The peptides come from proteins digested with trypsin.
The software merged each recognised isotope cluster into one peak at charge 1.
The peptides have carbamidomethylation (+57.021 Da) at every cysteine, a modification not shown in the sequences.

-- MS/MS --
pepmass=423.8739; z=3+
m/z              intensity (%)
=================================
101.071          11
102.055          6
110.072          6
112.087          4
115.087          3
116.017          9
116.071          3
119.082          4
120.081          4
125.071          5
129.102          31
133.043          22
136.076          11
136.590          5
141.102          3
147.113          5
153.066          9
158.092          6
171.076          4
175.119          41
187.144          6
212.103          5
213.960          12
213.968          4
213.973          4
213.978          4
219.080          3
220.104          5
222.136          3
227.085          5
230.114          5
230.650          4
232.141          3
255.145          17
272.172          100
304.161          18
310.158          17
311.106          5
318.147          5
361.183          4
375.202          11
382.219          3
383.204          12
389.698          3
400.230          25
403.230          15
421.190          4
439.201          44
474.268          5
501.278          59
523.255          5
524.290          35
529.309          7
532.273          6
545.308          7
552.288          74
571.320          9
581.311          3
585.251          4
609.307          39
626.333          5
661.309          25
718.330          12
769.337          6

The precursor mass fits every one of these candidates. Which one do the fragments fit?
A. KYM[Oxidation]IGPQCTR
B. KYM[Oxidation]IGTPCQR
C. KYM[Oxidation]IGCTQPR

C
Matches (b and y ions) = 7 for A, 7 for B and 12 for C.

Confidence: firm, 99%
Fragment assignments:
101.071 → Q immonium
112.087 → R-NH3 immonium
133.043 → C(cam) immonium
136.076 → Y immonium
136.590 → y2++
158.092 → y1-NH3
175.119 → y1
212.103 → internal TQ-H2O
220.104 → b3++
230.114 → internal TQ
255.145 → y2-NH3
272.172 → y2
311.106 → internal YM[Oxidation]
318.147 → internal M[Oxidation]IG
375.202 → b3-CH4SO
382.219 → y3-H2O
383.204 → y3-NH3
400.230 → y3
421.190 → b3-H2O
439.201 → b3
501.278 → y4
524.290 → a4
545.308 → b5-CH4SO
552.288 → b4
581.311 → a5
609.307 → b5
661.309 → y5
718.330 → y6
769.337 → b6